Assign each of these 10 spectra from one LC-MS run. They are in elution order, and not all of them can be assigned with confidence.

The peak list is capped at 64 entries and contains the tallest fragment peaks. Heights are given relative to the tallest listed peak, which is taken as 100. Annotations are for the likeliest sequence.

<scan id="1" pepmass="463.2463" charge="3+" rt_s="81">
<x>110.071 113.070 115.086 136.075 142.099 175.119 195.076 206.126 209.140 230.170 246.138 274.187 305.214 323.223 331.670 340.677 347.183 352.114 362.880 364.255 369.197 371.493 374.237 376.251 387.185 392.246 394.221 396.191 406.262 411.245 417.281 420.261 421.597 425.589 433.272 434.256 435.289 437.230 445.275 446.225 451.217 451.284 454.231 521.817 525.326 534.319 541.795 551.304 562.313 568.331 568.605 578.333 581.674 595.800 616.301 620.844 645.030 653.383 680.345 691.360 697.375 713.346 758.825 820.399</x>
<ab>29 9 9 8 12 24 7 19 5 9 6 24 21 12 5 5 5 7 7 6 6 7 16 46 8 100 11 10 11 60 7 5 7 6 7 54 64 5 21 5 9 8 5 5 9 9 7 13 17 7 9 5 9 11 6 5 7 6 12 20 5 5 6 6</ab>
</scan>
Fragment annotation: 175.12 = y(1) +R, 274.19 = y(2) +V, 411.25 = y(3) +H, 206.13 = y(3)++, 568.33 = y(4) +R(+0.98), 697.38 = y(5) +E, 434.26 = b(1) +(+304.21)-E, 562.31 = b(2) +Q, 691.36 = b(3) +E, 820.40 = b(4) +E, 394.22 = y(3)-NH3, 551.30 = y(4)-NH3, 680.35 = y(5)-NH3, 340.68 = y(5)-NH3++, 406.26 = a(1), 534.32 = a(2), 110.07 = imm(H), 305.21 = whole tag
Best hit: (+304.21)-EQEER(+0.98)HVR
Estimated confidence: 90%
Formula: C51[13C]7H95N17[15N]2O20; Error: -0.4 ppm

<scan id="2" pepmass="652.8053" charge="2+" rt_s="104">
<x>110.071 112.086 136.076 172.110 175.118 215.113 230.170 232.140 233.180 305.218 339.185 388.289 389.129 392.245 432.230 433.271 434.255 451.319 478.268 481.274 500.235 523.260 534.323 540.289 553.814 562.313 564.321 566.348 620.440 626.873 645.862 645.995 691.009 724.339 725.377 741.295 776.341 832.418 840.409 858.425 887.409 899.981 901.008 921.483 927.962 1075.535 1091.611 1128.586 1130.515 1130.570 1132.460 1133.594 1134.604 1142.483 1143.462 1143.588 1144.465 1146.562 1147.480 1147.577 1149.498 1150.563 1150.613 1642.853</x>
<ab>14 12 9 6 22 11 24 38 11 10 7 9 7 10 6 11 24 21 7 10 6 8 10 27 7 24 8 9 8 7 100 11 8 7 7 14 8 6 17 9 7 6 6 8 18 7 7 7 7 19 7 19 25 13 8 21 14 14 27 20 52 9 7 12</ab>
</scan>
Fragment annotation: 175.12 = y(1) +R, 232.14 = y(2) +G, 741.30 = y(6), 564.32 = b(2) +(+304.21)-C(+57.02)V, 724.34 = b(3) +C(+57.02), 887.41 = b(4) +Y, 1130.52 = b(7) +GEG, 215.11 = y(2)-NH3, 112.09 = imm(R-NH3), 136.08 = imm(Y)
Best hit: (+304.21)-C(+57.02)VC(+57.02)YGEGR
Estimated confidence: 65%

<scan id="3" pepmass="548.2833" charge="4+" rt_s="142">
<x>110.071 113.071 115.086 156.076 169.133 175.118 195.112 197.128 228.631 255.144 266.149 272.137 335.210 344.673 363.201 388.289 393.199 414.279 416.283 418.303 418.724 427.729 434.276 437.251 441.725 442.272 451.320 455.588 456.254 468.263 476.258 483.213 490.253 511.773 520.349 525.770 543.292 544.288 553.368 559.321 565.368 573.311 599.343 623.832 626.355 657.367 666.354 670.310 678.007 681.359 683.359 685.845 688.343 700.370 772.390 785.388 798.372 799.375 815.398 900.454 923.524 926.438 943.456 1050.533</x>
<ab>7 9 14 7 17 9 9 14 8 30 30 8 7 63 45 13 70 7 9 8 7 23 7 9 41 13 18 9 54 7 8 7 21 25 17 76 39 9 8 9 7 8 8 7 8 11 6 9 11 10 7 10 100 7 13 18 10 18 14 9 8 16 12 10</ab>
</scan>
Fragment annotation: 175.12 = y(1) +R, 456.25 = y(4) +PSP, 228.63 = y(4)++, 543.29 = y(5) +S, 943.46 = y(8) +Q(+0.98)DR, 442.27 = b(1) +(+304.21)-H, 573.31 = b(2) +M, 688.34 = b(3) +D, 344.67 = b(3)++, 785.39 = b(4) +P, 393.20 = b(4)++, 441.73 = b(5)++ +P, 490.25 = b(6)++ +P, 1050.53 = b(7) +A, 525.77 = b(7)++, 623.83 = b(9)++ +PV, 255.14 = y(2)-NH3, 926.44 = y(8)-NH3, 815.40 = b(12)-NH3++, 414.28 = a(1), 169.13 = internal-PV-CO, 195.11 = internal-PP, 197.13 = internal-PV, 266.15 = internal-PPA, 272.14 = internal-DR, 363.20 = internal-PPPA, 559.32 = internal-PPPAPV, 110.07 = imm(H)
Best hit: (+304.21)-HMDPPPAPVQ(+0.98)DRSPSPR via the M+1 peak
Estimated confidence: 90%
Formula: C88[13C]7H150N26[15N]2O29S

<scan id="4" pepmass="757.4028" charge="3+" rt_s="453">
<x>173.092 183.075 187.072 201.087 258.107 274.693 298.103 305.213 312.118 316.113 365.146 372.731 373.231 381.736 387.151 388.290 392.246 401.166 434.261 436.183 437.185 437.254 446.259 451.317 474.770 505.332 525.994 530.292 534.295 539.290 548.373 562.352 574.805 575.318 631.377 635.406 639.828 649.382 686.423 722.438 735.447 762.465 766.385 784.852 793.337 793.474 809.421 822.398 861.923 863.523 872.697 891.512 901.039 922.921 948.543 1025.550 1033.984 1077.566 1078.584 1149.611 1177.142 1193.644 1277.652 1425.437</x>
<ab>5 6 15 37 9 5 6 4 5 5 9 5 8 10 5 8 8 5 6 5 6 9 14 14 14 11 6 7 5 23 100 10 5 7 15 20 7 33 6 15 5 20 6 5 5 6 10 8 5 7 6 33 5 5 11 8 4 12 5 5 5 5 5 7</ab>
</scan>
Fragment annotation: 451.32 = y(1) +K(+304.21), 548.37 = y(2) +P, 274.69 = y(2)++, 635.41 = y(3) +S, 722.44 = y(4) +S, 793.47 = y(5) +A, 1193.64 = y(9), 392.25 = b(1) +(+304.21)-S, 505.33 = b(2) +L, 562.35 = b(3) +G, 649.38 = b(4) +S, 762.47 = b(5) +L, 891.51 = b(6) +E, 948.54 = b(7) +G, 1077.57 = b(8) +E, 1277.65 = b(10) +AE, 631.38 = b(4)-H2O, 173.09 = internal-EA-CO, 183.08 = internal-EA-H2O, 187.07 = internal-EG, 201.09 = internal-EA, 258.11 = internal-GEA, 298.10 = internal-EGE-H2O, 316.11 = internal-EGE, 387.15 = internal-EGEA, 401.17 = internal-EAEA, 305.21 = whole tag
Best hit: (+304.21)-SLGSLEGEAEAEASSPK(+304.21)
Estimated confidence: 99%
Formula: C84[13C]14H162N20[15N]4O36; Error: -3.0 ppm

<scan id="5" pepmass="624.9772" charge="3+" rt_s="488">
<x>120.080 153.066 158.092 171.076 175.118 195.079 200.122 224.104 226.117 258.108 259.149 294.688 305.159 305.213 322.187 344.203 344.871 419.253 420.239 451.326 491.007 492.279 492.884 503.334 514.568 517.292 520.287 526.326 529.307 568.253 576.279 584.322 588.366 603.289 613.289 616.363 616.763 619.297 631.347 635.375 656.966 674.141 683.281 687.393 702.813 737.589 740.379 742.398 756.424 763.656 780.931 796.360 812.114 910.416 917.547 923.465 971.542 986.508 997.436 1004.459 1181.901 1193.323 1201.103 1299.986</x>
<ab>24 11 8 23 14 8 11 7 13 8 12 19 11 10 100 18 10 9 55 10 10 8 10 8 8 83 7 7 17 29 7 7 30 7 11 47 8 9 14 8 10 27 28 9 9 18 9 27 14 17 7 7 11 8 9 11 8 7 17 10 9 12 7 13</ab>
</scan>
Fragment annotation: 175.12 = y(1) +R, 322.19 = y(2) +F, 568.25 = y(4) +MD, 683.28 = y(5) +D, 796.36 = y(6) +L, 910.42 = y(7) +N, 997.44 = y(8) +S, 420.24 = b(1) +(+304.21)-D, 517.29 = b(2) +P, 616.36 = b(3) +V, 687.39 = b(4) +A, 158.09 = y(1)-NH3, 305.16 = y(2)-NH3, 756.42 = b(5)-H2O, 588.37 = a(3), 120.08 = imm(F), 305.21 = whole tag
Best hit: (+304.21)-DPVASTSNLDMDFR via the M+1 peak
Estimated confidence: 99%
Formula: C73[13C]7H127N19[15N]2O28S

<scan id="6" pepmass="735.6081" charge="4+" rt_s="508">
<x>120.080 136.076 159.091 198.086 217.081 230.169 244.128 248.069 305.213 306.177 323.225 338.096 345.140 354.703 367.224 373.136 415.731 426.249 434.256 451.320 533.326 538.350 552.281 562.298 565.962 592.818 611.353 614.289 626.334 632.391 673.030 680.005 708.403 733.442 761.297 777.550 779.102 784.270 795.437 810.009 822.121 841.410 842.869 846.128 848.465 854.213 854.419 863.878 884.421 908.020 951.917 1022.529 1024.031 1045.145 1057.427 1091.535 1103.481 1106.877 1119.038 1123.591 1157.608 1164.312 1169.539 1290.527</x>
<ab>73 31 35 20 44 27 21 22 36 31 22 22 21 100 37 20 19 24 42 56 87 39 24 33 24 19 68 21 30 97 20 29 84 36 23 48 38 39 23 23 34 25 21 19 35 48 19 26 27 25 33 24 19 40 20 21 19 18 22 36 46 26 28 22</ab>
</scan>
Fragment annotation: 451.32 = y(1) +K(+304.21), 611.35 = y(2) +C(+57.02), 306.18 = y(2)++, 708.40 = y(3) +P, 354.70 = y(3)++, 795.44 = y(4) +S, 434.26 = b(1) +(+304.21)-E, 533.33 = b(2) +V, 632.39 = b(3) +V, 733.44 = b(4) +T, 848.47 = b(5) +D, 1123.59 = b(7) +QF, 842.87 = y(12)-NH3++, 345.14 = internal-TDQ, 373.14 = internal-QED, 120.08 = imm(F), 305.21 = whole tag
Best hit: (+304.21)-EVVTDQFLC(+57.02)SGTQEDESPC(+57.02)K(+304.21) via the M+2 peak
Estimated confidence: 98%
Formula: C111[13C]14H199N27[15N]4O45S2

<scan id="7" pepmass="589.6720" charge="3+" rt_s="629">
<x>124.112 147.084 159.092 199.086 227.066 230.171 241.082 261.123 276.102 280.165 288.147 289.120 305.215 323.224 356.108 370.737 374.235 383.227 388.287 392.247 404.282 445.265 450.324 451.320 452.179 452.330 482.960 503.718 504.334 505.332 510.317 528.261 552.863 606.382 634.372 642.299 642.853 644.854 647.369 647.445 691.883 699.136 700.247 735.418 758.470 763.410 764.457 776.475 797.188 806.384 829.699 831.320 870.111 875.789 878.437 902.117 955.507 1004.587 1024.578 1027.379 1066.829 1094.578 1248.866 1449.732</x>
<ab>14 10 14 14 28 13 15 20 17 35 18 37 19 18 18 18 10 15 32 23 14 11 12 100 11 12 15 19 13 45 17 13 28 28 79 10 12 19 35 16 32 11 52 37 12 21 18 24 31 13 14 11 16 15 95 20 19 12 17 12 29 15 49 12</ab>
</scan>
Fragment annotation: 451.32 = y(1) +K(+304.21), 647.45 = y(3) +T(-18.01)L, 776.48 = y(4) +E, 1004.59 = y(6) +DL, 392.25 = b(1) +(+304.21)-S, 505.33 = b(2) +L, 634.37 = b(3) +E, 763.41 = b(4) +E, 878.44 = b(5) +D, 758.47 = y(4)-H2O, 606.38 = a(3), 735.42 = a(4), 305.22 = whole tag
Best hit: (+304.21)-SLEEDLET(-18.01)LK(+304.21)
Estimated confidence: 85%
Formula: C66[13C]14H133N13[15N]4O26; Error: -1.0 ppm

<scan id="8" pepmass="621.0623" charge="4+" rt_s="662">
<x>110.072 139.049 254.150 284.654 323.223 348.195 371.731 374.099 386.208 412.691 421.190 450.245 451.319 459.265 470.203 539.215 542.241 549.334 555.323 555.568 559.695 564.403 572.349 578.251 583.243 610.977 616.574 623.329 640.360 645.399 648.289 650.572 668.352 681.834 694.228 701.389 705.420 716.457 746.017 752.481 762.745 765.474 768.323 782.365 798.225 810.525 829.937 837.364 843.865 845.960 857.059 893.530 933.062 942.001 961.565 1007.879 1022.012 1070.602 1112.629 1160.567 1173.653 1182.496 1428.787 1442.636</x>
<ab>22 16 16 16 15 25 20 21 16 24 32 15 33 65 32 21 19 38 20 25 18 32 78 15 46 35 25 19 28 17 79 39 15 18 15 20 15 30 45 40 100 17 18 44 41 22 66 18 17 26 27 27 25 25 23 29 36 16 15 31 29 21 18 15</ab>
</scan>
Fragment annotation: 459.27 = y(4), 572.35 = y(5) +I, 371.73 = y(7)++ +GI, 1182.50 = b(7), 555.32 = y(5)-NH3
Best hit: (+304.21)-ENEM(+15.99)DENLEQVSGIIGNLR via the M+1 peak
Estimated confidence: 60%

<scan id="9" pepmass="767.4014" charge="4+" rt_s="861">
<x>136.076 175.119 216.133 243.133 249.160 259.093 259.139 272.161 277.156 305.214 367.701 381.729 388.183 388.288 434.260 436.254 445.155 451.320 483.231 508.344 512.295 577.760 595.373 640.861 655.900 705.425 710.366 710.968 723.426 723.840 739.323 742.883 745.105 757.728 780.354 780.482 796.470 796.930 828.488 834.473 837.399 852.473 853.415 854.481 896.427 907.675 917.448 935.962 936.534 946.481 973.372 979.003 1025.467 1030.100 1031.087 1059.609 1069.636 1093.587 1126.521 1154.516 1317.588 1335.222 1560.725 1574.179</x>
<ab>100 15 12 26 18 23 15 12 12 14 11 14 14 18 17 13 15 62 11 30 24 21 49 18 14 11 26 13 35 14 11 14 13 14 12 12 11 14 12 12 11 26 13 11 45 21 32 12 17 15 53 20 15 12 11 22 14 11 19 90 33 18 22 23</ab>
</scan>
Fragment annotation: 451.32 = y(1) +K(+304.21), 508.34 = y(2) +G, 595.37 = y(3) +S, 640.86 = y(9)++, 434.26 = b(1) +(+304.21)-E, 710.37 = b(3) +FE, 896.43 = b(5) +GE, 1025.47 = b(6) +E, 1154.52 = b(7) +E, 1317.59 = b(8) +Y, 1093.59 = y(7)-NH3, 1126.52 = a(7), 272.16 = internal-GIT, 445.16 = internal-EGEE, 136.08 = imm(Y), 305.21 = whole tag
Best hit: (+304.21)-EFEGEEEYLEILGITREQ(+0.98)SGK(+304.21) via the M+1 peak
Estimated confidence: 70%
Lower-ranked matches: (+304.21)-EFEGEEEYLEILGITREQSGK(+304.21) via the M+2 peak (20%)

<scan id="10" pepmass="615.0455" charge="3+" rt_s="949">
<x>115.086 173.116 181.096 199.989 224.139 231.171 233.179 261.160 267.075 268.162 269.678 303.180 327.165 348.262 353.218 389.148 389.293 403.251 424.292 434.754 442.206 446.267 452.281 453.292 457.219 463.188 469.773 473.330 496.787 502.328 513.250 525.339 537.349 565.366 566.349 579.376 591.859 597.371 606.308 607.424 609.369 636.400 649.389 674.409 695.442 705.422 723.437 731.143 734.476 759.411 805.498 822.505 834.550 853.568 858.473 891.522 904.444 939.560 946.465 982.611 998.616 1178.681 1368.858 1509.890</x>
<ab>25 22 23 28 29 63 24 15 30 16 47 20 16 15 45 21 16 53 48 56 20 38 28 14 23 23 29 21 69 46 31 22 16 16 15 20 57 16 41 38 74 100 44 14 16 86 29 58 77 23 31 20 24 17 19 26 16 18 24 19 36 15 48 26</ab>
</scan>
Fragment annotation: -
Best hit: none found

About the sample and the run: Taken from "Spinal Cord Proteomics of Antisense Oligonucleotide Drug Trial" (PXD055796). Organism(s): Homo sapiens. Cleavage enzyme: trypsin. Instrument used: Orbitrap Astral. Fragmentation used: HCD.